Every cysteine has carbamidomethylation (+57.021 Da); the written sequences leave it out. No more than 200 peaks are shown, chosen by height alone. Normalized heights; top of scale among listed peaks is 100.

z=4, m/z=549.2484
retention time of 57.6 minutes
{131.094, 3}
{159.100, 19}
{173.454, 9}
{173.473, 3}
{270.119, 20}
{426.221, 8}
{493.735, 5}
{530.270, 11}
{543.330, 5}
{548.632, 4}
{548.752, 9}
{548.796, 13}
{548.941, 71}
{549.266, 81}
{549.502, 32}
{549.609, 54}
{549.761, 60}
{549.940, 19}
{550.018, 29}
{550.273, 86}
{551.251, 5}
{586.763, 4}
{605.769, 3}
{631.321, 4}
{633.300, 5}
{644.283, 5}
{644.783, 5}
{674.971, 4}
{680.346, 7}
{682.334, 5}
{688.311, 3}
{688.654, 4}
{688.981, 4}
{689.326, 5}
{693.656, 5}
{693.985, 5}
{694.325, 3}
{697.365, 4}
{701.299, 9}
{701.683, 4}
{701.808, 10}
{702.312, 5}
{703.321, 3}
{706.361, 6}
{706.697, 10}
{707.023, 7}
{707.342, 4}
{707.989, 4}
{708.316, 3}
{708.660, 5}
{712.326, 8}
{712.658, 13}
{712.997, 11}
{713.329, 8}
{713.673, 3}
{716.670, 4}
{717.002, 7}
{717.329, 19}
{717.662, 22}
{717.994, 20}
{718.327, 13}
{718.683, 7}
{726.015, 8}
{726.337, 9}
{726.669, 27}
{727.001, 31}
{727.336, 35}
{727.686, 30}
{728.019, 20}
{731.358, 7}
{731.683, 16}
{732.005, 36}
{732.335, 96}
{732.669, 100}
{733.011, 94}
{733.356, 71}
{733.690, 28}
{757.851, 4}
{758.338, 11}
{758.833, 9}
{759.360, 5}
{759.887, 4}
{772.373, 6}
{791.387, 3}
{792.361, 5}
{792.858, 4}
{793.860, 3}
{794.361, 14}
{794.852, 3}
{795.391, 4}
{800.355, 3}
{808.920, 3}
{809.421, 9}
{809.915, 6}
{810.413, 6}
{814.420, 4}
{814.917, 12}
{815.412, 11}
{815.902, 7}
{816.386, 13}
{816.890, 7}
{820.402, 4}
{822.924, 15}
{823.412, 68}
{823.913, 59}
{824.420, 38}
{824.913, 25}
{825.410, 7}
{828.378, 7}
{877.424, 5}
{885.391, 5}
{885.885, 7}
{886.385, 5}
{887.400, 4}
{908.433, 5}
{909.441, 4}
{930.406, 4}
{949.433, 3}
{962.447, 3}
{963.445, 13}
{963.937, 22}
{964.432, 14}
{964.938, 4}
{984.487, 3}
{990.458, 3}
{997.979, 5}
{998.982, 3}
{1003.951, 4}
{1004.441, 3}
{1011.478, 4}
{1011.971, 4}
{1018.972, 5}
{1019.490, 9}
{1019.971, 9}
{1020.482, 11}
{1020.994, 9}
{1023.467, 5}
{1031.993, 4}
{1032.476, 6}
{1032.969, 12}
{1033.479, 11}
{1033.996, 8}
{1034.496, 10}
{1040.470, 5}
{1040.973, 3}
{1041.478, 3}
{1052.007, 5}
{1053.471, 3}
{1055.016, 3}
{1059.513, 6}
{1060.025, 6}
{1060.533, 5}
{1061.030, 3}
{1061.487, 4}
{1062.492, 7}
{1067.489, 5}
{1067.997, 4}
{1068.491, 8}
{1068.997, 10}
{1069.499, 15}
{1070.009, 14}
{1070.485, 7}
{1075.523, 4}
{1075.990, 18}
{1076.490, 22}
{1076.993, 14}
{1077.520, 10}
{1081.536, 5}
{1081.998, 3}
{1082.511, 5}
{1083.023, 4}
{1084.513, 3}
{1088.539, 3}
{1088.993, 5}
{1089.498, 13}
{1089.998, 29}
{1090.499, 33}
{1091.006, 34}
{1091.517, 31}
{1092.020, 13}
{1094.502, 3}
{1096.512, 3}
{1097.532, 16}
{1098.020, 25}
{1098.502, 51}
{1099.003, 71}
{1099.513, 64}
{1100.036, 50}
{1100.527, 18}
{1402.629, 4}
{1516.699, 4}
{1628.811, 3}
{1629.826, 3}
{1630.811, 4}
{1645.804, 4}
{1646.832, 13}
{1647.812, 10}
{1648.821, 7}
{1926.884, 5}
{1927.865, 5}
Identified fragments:
810.413 → y8
680.346 → z7
908.433 → z9 +NN
1023.467 → z10 +D
712.326 → z14^2
885.391 → z18^2
963.445 → z19^2 +R
688.311 → z20^3 +H
270.119 → c2 +DH
426.221 → c3 +R
772.373 → c7
887.400 → c8 +D
493.735 → c9^2 +V
551.251 → c10^2 +D
586.763 → c11^2 +A
644.283 → c12^2 +D
701.299 → c13^2 +N
758.338 → c14^2 +N
674.971 → c19^3
1061.487 → c20^2 +V
707.989 → c20^3
909.441 → z9+H
1926.884 → z19+H
886.385 → c8-H
644.783 → c12^2 13C
885.885 → z18^2 13C
Assignment: DHRTSASDVDADNNHLGAEVA, 99%
PTMs: none
Chemical formula: C87H136N30O37
Intensity explained: 6%
Taxon: Mus musculus
Order not shown by the fragments: T4-S7, H15-E19

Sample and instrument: Source organism: Mus musculus. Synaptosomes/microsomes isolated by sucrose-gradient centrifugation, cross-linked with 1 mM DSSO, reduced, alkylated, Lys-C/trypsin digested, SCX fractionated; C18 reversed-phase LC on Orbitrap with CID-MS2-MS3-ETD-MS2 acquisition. Protease used: trypsin. Spectra were acquired by ETD fragmentation; the instrument was LTQ Orbitrap Elite.